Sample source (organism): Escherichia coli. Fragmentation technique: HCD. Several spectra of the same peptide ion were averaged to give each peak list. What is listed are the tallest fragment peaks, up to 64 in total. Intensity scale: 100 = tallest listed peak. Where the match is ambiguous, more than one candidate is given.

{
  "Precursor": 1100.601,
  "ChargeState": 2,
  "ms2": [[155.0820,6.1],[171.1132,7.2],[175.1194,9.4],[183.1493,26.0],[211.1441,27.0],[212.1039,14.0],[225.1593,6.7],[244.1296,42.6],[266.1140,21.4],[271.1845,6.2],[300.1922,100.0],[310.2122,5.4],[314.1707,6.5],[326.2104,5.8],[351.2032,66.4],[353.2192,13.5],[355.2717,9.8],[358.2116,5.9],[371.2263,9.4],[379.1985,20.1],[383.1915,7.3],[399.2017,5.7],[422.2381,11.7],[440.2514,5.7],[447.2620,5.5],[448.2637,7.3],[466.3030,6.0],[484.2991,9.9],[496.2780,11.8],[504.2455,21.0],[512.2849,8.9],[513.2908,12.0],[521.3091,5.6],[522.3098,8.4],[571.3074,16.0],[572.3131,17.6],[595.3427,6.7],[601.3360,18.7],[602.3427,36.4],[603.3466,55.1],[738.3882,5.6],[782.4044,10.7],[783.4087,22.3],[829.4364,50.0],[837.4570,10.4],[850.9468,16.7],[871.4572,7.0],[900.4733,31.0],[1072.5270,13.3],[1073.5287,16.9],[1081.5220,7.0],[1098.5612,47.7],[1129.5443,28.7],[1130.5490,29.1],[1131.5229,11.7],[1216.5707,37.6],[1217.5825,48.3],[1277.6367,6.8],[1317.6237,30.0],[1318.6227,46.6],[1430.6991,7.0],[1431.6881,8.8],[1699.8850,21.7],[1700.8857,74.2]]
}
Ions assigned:
y1	175.1194
y8	829.4364
y9	900.4733
y11	1072.5270
y12	1129.5443
y13	1216.5707
y14	1317.6237
y15	1430.6991
y18	1699.8850
b4-17	484.2991
y11 isotope	1073.5287
y12 isotope	1130.5490
y13 isotope	1217.5825
y14 isotope	1318.6227
y15 isotope	1431.6881
Match: MIKKIGVLTSGGDAPGMNAAIR
How sure: 90%
PTMs: none
Calculated monoisotopic mass: 2199.1868 Da
Bond coverage: 9 of 21
Species: Escherichia coli